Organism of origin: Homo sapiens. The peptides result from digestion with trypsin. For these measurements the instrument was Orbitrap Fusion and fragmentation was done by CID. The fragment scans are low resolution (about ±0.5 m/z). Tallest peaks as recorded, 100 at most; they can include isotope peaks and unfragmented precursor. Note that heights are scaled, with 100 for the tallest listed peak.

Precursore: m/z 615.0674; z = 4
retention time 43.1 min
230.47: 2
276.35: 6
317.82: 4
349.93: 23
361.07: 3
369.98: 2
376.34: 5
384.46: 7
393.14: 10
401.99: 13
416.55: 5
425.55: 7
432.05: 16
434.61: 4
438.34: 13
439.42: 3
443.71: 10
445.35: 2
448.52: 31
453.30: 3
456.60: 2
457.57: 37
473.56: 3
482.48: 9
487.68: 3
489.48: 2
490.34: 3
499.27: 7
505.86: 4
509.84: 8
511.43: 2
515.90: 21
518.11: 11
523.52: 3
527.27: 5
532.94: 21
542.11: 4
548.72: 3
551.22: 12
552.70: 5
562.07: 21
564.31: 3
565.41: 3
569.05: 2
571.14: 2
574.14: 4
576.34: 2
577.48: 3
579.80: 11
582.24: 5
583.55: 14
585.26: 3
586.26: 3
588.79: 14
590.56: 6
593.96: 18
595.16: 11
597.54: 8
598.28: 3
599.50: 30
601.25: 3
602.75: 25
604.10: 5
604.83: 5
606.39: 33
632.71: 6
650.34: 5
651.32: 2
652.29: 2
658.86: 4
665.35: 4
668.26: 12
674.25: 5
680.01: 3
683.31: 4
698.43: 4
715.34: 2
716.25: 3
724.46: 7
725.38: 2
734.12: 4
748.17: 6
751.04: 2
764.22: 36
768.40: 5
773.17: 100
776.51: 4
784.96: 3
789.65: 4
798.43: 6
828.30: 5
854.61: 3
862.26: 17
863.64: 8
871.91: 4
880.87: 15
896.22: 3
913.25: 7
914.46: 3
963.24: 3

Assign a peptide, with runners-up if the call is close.
[+229.1629]-AHLM[+15.9949]SQPLAYHTPDC[+57.0215]NK[+229.1629]
Assignment confidence: firm

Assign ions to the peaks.
349.93: b4(2+) | 393.14: b5(2+) | 438.34: b2 | 439.42: b2 13C | 457.57: b6(2+) | 490.34: y2 | 551.22: b3 | 562.07: b8(2+) | 588.79: b9-H2O(2+) | 650.34: y3 | 651.32: y3 13C | 698.43: b4 | 773.17: y11(2+) | 862.26: y5 | 880.87: y13(2+)